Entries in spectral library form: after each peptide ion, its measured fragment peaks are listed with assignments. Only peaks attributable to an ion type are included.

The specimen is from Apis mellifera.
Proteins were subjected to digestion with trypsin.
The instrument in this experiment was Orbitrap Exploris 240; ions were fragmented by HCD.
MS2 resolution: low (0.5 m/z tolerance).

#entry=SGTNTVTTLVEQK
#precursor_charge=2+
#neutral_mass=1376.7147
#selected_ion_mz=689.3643
mass/charge & intensity & Annotation \\
818.53 & 1000 & y_7 \\
386.26 & 646 & y_3-H2O \\
258.19 & 517 & y_2-NH3 \\
503.37 & 454 & y_4 \\
275.26 & 433 & y_2 \\
404.32 & 401 & y_3 \\
819.52 & 375 & y_7 isotope \\
917.63 & 355 & y_8 \\
129.28 & 335 & y_1-H2O \\
443.26 & 312 & b_5-H2O \\
717.51 & 297 & y_6 \\
257.22 & 292 & y_2-H2O \\
147.18 & 275 & y_1 \\
342.25 & 251 & b_4-H2O \\
228.21 & 249 & b_3-H2O \\
616.46 & 222 & y_5 \\
918.64 & 216 & y_8 isotope \\
246.19 & 204 & b_3 \\
1018.65 & 203 & y_9 \\
145.19 & 157 & b_2 \\
1000.60 & 138 & y_9-H2O \\
542.31 & 129 & b_6-H2O \\
461.24 & 124 & b_5 \\
718.45 & 117 & y_6 isotope \\
Probability: 0.99

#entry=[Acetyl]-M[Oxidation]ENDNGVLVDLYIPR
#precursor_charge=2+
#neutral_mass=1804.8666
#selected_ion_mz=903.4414
mass/charge & intensity & Annotation \\
272.22 & 1000 & y_2 \\
175.22 & 839 & y_1 \\
385.34 & 425 & y_3 \\
988.71 & 397 & y_8 \\
190.18 & 393 & b_1 \\
661.48 & 366 & y_5 \\
776.54 & 304 & y_6 \\
719.31 & 270 & b_6 \\
548.33 & 250 & y_4 or b_4 \\
255.20 & 243 & y_2-NH3 \\
Probability: 0.99

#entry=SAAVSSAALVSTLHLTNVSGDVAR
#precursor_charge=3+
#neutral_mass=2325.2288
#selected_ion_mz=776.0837
mass/charge & intensity & Annotation \\
230.18 & 1000 & b_3 \\
159.21 & 780 & b_2 \\
918.59 & 397 & y_9 \\
1168.74 & 388 & y_11 \\
175.26 & 363 & y_1 \\
345.29 & 350 & y_3 \\
1031.67 & 297 & y_10 \\
1469.92 & 241 & y_14 \\
1032.63 & 232 & y_10 isotope \\
1169.69 & 226 & y_11 isotope \\
1470.88 & 197 & y_14 isotope \\
246.20 & 181 & y_2 \\
919.53 & 172 & y_9 isotope \\
301.27 & 162 & a_4 \\
329.26 & 155 & b_4 \\
817.51 & 137 & y_8 \\
604.37 & 135 & y_6 \\
157.24 & 114 & y_1-H2O \\
212.19 & 114 & b_3-H2O \\
1281.78 & 109 & y_12 \\
Probability: 0.99

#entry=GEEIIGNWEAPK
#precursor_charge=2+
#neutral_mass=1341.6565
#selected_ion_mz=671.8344
mass/charge & intensity & Annotation \\
187.16 & 1000 & b_2 \\
316.19 & 720 & b_3 \\
244.21 & 549 & y_2 \\
129.15 & 246 & y_1-H2O \\
315.29 & 245 & y_3 \\
147.19 & 185 & y_1 \\
227.23 & 170 & y_2-NH3 \\
914.54 & 145 & y_8 \\
401.23 & 143 & a_4 or y_7++ \\
429.23 & 141 & b_4 \\
801.47 & 137 & y_7 \\
298.18 & 114 & b_3-H2O \\
444.26 & 98 & y_4 \\
226.22 & 95 & y_2-H2O \\
169.16 & 94 & b_2-H2O \\
Probability: 0.99

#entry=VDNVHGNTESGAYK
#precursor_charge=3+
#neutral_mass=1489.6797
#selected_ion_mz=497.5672
mass/charge & intensity & Annotation \\
136.13 & 1000 & Y immonium \\
129.16 & 984 & y_1-H2O \\
147.21 & 929 & y_1 \\
926.55 & 829 & y_9 \\
310.24 & 810 & y_2 \\
525.34 & 760 & y_5 \\
438.29 & 648 & y_4 \\
187.19 & 572 & a_2 \\
1063.62 & 432 & y_10 \\
518.37 & 385 & b_10-H2O++ \\
927.46 & 385 & y_9 isotope \\
215.15 & 356 & b_2 \\
755.47 & 314 & y_7 \\
532.31 & 307 & y_10++ \\
439.28 & 261 & y_4 isotope \\
1064.54 & 234 & y_10 isotope \\
475.02 & 224 & b_9-H2O++ \\
381.21 & 218 & y_3 \\
526.32 & 194 & y_5 isotope \\
292.23 & 181 & y_2-H2O \\
654.40 & 177 & y_6 \\
329.18 & 156 & b_3 \\
869.49 & 149 & y_8 \\
Probability: 0.99